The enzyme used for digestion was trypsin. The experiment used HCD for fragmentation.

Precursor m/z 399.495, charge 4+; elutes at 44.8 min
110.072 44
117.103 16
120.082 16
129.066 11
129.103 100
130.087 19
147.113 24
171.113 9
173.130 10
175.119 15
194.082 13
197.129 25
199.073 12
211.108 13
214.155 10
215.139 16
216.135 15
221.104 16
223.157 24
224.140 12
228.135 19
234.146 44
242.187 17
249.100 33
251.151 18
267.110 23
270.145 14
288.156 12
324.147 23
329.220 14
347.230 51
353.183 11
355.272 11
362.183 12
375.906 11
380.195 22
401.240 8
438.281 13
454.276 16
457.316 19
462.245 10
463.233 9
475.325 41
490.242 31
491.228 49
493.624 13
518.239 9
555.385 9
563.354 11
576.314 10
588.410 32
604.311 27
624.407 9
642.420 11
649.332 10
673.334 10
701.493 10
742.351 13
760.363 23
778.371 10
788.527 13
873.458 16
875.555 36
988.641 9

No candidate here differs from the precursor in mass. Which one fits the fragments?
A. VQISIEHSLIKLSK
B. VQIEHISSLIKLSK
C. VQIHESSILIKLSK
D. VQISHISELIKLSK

Answer: B
Ion types: b and y; matched: 8 for A, 13 for B, 8 for C and 7 for D.

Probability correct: 0.99
Peak identities:
110.072 H immonium
129.103 y(1)-H2O+
130.087 y(1)-NH3+
147.113 y(1)+
211.108 b(2)-NH3+
216.135 y(2)-H2O+
228.135 b(2)+
234.146 y(2)+
270.145 int(ISS-H2O)
288.156 int(ISS)
329.220 y(3)-H2O+
347.230 y(3)+
355.272 int(LIK)
362.183 int(IEH-H2O)
375.906 y(10)+++
380.195 int(IEH)
401.240 int(ISSL)
438.281 y(8)++
457.316 y(4)-H2O+
475.325 y(4)+
563.354 y(10)++
588.410 y(5)+
701.493 y(6)+
788.527 y(7)+
875.555 y(8)+
988.641 y(9)+